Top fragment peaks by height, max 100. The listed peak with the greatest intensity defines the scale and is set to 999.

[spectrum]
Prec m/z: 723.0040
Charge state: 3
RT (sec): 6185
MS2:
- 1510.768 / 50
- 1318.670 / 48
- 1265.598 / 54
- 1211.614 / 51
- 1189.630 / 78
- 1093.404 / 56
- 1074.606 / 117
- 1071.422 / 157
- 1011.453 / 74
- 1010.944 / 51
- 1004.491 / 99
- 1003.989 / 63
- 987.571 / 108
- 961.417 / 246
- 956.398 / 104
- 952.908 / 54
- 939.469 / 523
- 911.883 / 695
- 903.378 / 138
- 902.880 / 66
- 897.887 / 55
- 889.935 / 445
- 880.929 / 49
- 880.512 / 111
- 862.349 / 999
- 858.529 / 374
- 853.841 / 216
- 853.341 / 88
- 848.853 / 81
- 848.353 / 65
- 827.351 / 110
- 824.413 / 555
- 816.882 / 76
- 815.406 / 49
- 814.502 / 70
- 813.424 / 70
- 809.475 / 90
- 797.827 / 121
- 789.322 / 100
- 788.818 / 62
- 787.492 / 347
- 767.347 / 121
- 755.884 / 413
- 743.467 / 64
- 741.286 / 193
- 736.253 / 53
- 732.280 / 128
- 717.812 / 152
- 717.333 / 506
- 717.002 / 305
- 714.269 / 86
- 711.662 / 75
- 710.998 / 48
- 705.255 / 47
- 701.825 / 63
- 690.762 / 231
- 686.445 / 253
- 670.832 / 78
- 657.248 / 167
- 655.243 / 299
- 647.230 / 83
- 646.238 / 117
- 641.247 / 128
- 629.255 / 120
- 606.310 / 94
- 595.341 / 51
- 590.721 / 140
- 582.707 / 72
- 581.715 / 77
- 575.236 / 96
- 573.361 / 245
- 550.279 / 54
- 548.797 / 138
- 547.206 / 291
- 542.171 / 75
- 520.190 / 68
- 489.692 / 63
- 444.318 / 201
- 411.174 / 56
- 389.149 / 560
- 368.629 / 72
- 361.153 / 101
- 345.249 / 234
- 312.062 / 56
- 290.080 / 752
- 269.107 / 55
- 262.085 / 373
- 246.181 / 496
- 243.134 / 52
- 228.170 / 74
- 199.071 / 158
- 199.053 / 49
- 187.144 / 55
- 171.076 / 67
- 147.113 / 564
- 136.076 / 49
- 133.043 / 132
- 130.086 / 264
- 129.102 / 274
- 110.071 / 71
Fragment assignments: immonium H = 110.071; y(1)-H2O = 129.102; y(1)-NH3 = 130.086; a(1) = 133.043; y(1) = 147.113; y(2)-H2O = 228.170; internal-IE = 243.134; y(2) = 246.181; a(2) = 262.085; internal-MH = 269.107; b(2) = 290.080; y(3) = 345.249; a(3) = 361.153; b(3) = 389.149; y(4) = 444.318; b(4) = 520.190; b(9)++ = 547.206; y(5) = 573.361; b(10)-H2O++ = 581.715; b(10)++ = 590.721; y(11)++ = 606.310; a(5) = 629.255; b(11)-H2O++ = 646.238; b(11)++ = 655.243; b(5) = 657.248; y(12)++ = 670.832; y(6) = 686.445; b(12)++ = 690.762; b(6) = 714.269; precursor-H2O+++ = 717.002; precursor-NH3+++ = 717.333; b(13)-H2O++ = 732.280; b(13)++ = 741.286; y(14)++ = 755.884; y(7) = 787.492; b(14)-H2O++ = 788.818; b(14)-H2O++ isotope = 789.322; b(14)++ = 797.827; y(15)-H2O++ = 815.406; y(15)++ = 824.413; b(7) = 827.351; b(15)-H2O++ = 853.341; y(8) = 858.529; b(15)++ = 862.349; y(16)-H2O++ = 880.929; y(16)++ = 889.935; b(16)-H2O++ = 902.880; b(16)-H2O++ isotope = 903.378; b(16)++ = 911.883; y(17)++ = 939.469; b(8) = 956.398; b(17)++ = 961.417; y(9) = 987.571; y(18)++ = 1003.989; y(18)++ isotope = 1004.491; b(18)++ = 1010.944; b(18)++ isotope = 1011.453; y(10) = 1074.606; b(9) = 1093.404; y(11) = 1211.614; y(14) = 1510.768
Top hit: C[+57.0215]EVMHGIEDSEATLEVVVK + a sodium ion in place of a proton (+21.982 Da) (site open)
Certainty: probable
Neutral mass: 2165.990 Da

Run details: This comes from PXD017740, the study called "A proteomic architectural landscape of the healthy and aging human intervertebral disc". Organism of origin: Homo sapiens. The sample: material: intervertebral disc; extract: 4M guanidine hydrochloride extract, tryptic peptides; fraction: high pH reversed-phase fraction 2. Proteins were subjected to digestion with trypsin. Peptides were fragmented with HCD and the spectra were recorded on Orbitrap Fusion Lumos.